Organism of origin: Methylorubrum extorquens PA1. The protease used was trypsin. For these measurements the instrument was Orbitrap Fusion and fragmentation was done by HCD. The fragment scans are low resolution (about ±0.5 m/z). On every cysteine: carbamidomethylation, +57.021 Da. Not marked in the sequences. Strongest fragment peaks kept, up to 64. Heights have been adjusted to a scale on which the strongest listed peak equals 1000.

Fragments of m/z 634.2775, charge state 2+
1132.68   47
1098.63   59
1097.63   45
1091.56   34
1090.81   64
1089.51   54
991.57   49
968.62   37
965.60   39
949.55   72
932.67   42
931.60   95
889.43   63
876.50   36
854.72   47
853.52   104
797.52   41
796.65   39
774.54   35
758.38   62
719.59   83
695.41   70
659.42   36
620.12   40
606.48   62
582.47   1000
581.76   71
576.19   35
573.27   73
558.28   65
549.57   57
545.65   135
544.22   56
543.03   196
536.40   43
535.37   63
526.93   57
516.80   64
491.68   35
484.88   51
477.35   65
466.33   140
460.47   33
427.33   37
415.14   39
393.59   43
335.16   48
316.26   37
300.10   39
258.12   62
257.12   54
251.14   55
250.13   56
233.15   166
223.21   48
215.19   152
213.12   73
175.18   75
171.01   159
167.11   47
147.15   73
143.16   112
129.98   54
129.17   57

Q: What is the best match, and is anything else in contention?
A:
1. VAEDGTCSICR (secure)

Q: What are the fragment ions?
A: 143.16 -> a2; 171.01 -> b2; 175.18 -> y1; 335.16 -> y2; 427.33 -> y7(2+); 535.37 -> y4; 573.27 -> b6; 695.41 -> y5; 853.52 -> y7; 1097.63 -> y9

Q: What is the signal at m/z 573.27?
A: m/z 573.27 corresponds to b6, i.e. the first 6 residues (VAEDGT), charge 1+.